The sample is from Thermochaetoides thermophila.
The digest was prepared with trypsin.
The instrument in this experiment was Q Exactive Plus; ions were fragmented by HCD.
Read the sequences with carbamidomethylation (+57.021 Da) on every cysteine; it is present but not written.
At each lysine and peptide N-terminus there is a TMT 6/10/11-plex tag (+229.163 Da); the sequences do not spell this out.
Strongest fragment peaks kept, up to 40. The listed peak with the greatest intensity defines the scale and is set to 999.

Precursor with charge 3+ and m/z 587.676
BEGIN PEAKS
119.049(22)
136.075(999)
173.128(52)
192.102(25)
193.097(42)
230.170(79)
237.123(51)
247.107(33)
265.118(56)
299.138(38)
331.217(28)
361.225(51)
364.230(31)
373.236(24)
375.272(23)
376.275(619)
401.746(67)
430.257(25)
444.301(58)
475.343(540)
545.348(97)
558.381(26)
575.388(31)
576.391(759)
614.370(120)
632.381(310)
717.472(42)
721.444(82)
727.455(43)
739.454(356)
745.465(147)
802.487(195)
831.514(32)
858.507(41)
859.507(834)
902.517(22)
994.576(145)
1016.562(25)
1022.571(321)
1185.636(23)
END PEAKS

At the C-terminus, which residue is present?
Lysine [K].

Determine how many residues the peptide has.
12 residues long.

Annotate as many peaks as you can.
[(136.075, "Y immonium"), (230.170, "tag ion"), (237.123, "YT-28 internal"), (247.107, "YT-18 internal"), (265.118, "YT internal"), (331.217, "b1"), (361.225, "y4-18^2"), (376.275, "y1"), (444.301, "b2"), (475.343, "y2"), (545.348, "b3"), (558.381, "y3-18"), (576.391, "y3"), (614.370, "b4-18"), (632.381, "b4"), (717.472, "a5"), (721.444, "y4-18"), (727.455, "b5-18"), (739.454, "y4"), (745.465, "b5"), (802.487, "b6"), (831.514, "a7"), (859.507, "b7"), (902.517, "y5"), (994.576, "a8"), (1016.562, "y7"), (1022.571, "b8"), (1185.636, "b9")]

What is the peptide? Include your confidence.
TLTSLGGYYTVK
How sure: 0.99